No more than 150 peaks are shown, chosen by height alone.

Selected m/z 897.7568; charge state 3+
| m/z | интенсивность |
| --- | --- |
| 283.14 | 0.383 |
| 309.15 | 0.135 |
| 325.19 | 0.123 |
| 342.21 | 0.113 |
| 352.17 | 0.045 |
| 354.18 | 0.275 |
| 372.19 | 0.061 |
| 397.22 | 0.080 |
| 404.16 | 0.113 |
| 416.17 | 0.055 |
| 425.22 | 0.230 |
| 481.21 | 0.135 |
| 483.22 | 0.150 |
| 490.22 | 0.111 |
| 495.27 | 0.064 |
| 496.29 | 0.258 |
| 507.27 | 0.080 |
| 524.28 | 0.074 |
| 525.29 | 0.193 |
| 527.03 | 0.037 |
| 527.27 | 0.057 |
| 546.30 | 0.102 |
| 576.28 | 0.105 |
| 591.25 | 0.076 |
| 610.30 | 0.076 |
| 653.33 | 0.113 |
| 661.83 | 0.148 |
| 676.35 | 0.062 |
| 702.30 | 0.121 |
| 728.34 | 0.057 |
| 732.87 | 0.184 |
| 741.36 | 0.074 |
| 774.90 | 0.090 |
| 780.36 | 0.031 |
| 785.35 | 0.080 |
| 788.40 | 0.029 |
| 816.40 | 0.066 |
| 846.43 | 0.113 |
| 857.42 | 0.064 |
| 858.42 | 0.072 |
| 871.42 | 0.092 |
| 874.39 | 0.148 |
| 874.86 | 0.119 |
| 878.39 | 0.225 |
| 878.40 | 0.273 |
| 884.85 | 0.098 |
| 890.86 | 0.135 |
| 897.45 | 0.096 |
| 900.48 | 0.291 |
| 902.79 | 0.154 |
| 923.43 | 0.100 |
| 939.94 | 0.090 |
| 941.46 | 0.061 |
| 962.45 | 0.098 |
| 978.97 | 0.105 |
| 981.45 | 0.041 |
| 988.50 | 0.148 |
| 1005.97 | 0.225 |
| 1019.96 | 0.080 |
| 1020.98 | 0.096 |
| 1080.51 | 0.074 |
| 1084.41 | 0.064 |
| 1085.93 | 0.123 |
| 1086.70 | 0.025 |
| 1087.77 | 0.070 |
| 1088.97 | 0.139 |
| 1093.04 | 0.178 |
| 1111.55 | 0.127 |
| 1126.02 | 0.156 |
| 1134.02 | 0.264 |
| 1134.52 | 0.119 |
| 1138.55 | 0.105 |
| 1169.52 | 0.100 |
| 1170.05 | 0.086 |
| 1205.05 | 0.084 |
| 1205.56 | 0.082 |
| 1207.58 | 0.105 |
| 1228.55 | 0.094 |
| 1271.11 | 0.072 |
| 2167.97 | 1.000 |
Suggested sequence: GPQAAVEYGAAHGALAM[Oxidation]TTPGDTSM[Oxidation]VR
Reliability: 90%
Formula: C112H179N33O40S2 | Monoisotopic mass: 2690.2429 Da | Share of listed intensity explained: 37% | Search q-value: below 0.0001 | Species: Caulobacter vibrioides | Stretches of unproven order: G1-Q3, G9-A10, A11-A16, P20-R27
Peak assignments:
y8: 878.40
y9(2+): 490.22
y10: 1080.51
y17(2+): 874.39
y20(2+): 1019.96
y21: 2167.97
y22(2+): 1134.02
y23(2+): 1169.52
y24(2+): 1205.05
b3: 283.14
b4: 354.18
b5: 425.22
b6: 524.28
b7: 653.33
b8: 816.40
b16(2+): 732.87
a5: 397.22
y22(2+) isotope: 1134.52
y24(2+) isotope: 1205.56

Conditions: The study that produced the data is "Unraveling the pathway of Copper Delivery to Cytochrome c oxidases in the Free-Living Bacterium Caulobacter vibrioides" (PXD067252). Species: Caulobacter vibrioides NA1000. Conditions of this sample: strain: NA1000; material: whole cells. The enzyme used for digestion was trypsin. Note that the instrument was timsTOF Pro.